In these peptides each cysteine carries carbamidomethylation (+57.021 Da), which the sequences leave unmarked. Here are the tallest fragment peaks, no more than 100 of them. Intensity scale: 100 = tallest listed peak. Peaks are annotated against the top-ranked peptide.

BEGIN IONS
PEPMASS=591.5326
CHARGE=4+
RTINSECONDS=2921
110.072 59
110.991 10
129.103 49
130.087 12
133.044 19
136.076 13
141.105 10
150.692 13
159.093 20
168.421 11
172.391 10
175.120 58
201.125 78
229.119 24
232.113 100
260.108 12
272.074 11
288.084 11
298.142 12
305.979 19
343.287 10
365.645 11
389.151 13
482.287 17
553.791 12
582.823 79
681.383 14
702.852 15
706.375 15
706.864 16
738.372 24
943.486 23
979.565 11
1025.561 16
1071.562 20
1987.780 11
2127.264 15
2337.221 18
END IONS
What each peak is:
- 110.072: imm H
- 133.044: imm C(cam)
- 159.093: imm W
- 175.120: y1
- 201.125: a2
- 229.119: b2
- 232.113: CV-CO internal
- 260.108: CV internal
- 288.084: GDD internal
- 389.151: b3
- 482.287: y4
- 681.383: y6
- 702.852: y11++
- 706.375: y12-CH4SO++
- 738.372: y12++
- 943.486: y8
- 1071.562: y9
Rank 1: VECVGDDIAWM[Oxidation]KFDAQGHLR
Estimated confidence: 0.90
Calculated monoisotopic mass: 2362.0834 Da | Mass error: +7.5 ppm | Matched intensity: 59% | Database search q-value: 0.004 | From protein: Phosphoenolpyruvate carboxykinase, cytosolic [GTP] (PCK1, P35558) | Species: Homo sapiens | Observed mass: 2362.101 Da | Order not shown by the fragments: V1-E2, V4-I8, W10-M11, F13-D14, A15-Q16, G17-L19

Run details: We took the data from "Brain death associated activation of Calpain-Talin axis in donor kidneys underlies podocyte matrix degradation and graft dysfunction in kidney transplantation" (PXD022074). The sample material stems from Homo sapiens. Peptides were generated by digestion with trypsin. The instrument used was Q Exactive HF.